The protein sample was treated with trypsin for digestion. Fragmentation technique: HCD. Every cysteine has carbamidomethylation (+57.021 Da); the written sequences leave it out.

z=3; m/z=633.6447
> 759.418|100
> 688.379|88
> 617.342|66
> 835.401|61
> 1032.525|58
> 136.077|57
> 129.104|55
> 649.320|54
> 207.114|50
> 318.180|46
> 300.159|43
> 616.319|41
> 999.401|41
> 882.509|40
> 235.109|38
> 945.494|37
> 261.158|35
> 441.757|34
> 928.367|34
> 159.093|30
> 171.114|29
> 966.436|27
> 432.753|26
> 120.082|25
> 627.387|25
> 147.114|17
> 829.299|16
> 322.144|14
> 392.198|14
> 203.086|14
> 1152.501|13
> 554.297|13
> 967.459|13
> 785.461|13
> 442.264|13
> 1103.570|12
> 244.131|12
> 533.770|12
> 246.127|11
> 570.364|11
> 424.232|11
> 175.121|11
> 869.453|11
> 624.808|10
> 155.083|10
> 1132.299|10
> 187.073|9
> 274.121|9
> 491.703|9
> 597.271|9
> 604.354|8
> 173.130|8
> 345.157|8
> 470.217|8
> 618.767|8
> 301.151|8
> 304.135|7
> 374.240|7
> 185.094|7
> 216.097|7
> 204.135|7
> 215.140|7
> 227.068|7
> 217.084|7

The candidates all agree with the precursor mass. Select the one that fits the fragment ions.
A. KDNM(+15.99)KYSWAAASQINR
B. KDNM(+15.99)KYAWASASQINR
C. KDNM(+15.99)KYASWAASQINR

Candidate C. The matched b and y ions number 6 for A, 6 for B and 8 for C.

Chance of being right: 90%
Peak identities: {"136.077": "imm. Y", "159.093": "imm. W", "175.121": "y1", "244.131": "b2", "322.144": "YAS internal", "345.157": "ASW internal", "617.342": "y5", "688.379": "y6", "759.418": "y7", "945.494": "y8", "1032.525": "y9", "1103.570": "y10"}